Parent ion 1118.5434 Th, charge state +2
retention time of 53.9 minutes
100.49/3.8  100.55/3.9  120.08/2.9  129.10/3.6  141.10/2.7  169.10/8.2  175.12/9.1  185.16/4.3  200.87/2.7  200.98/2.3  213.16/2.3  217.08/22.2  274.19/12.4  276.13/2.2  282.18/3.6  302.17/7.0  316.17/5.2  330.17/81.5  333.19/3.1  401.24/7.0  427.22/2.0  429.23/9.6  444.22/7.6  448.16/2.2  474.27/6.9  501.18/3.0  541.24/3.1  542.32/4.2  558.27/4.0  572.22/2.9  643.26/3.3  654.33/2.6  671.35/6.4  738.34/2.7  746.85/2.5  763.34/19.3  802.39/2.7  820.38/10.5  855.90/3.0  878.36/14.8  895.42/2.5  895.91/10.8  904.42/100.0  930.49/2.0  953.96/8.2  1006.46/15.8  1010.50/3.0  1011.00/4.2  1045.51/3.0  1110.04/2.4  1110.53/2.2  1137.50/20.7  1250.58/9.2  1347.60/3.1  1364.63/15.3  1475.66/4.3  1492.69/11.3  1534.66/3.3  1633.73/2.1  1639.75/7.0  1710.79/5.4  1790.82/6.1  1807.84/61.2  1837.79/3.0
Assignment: TDLVPAFQNLMKDC(cam)EAEVR
Confidence in the match: near certain, 99%
Next best: none found
Formula: C95H154N26O32S2 | Calculated monoisotopic mass: 2235.0664 Da | Mass error: +2.6 ppm | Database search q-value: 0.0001 | Source protein: Serine/threonine-protein phosphatase 2A 65 kDa regulatory subunit A alpha isoform (PPP2R1A, P30153) | Stretches of unproven order: T1-D2, C14-E15, A16-E17
Ion assignments: imm F (120.08), PA-CO internal (141.10), PA internal (169.10), y1 (175.12), LV-CO internal (185.16), LV internal (213.16), b2 (217.08), y2 (274.19), FQ internal (276.13), a3 (302.17), PAF internal (316.17), b3 (330.17), a4 (401.24), b4 (429.23), PAFQ internal (444.22), y4 (474.27), PAFQN internal (558.27), b12-NH3++ (671.35), y12-NH3++ (738.34), y12++ (746.85), y6 (763.34), y13++ (820.38), y14++ (855.90), y7 (878.36), y15-H2O++ (895.42), y15-NH3++ (895.91), y15++ (904.42), y16++ (953.96), y8 (1006.46), y17++ (1010.50), y17++ isotope (1011.00), y9 (1137.50), y10 (1250.58), y11-NH3 (1347.60), y11 (1364.63), y12-NH3 (1475.66), y12 (1492.69), y13 (1639.75), y14 (1710.79), y15-NH3 (1790.82), y15 (1807.84)

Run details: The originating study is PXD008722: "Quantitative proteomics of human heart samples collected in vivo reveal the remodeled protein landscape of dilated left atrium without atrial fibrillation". The sample was sourced from Homo sapiens. Conditions of this sample: material: right atrium biopsy; clinical group: mitral valve regurgitation; fraction: 10. Proteolytic enzyme: trypsin. The mass spectrometer used was Q Exactive, with HCD as the fragmentation method.